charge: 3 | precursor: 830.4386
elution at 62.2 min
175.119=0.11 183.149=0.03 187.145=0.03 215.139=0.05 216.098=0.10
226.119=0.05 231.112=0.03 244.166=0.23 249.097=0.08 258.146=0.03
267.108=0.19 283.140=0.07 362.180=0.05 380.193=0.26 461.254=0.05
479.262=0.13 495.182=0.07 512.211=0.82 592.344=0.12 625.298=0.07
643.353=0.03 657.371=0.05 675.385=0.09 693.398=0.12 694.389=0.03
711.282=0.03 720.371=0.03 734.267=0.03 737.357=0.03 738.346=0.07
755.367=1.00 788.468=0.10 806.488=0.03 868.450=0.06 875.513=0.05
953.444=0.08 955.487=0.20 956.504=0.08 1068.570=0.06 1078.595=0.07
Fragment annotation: 244.166 = y2 +PK, 755.367 = y7, 868.450 = y8 +I, 955.487 = y9 +S, 1068.570 = y10 +L, 267.108 = b2 +EH, 380.193 = b3 +L, 479.262 = b4 +V, 592.344 = b5 +L, 693.398 = b6 +T, 806.488 = b7 +L, 1078.595 = b10 +SNA, 737.357 = y7-H2O, 738.346 = y7-NH3, 249.097 = b2-H2O, 362.180 = b3-H2O, 461.254 = b4-H2O, 675.385 = b6-H2O, 788.468 = b7-H2O, 875.513 = b8-H2O, 187.145 = internal-LT-CO, 215.139 = internal-LT, 216.098 = internal-QS, 283.140 = internal-PGQ, 512.211 = internal-PGQND
Interpretation: EHLVLTLSNAQSQLSIPGQNDPK (prob. 99%)
Modifications: none
Precursor mass error: +0.7 ppm
Bond coverage: 12 of 22
Neutral mass: 2488.294 Da
Order not shown by the fragments: E1-H2, S8-A10, Q11-Q13, P17-D21, P22-K23

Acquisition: Derived from Arabidopsis thaliana. The sample: strain: Col-0; material: roots; treatment: naphthyl acetic acid; dose: 5 µM; time: 3 days after treatment (17 days growth); medium: 0.3x Murashige and Skoog, 1% sucrose, liquid; extract: anti-GFP co-immunoprecipitation of crosslinked microsomes. The proteins had been digested by trypsin. Spectrometer: Q Exactive.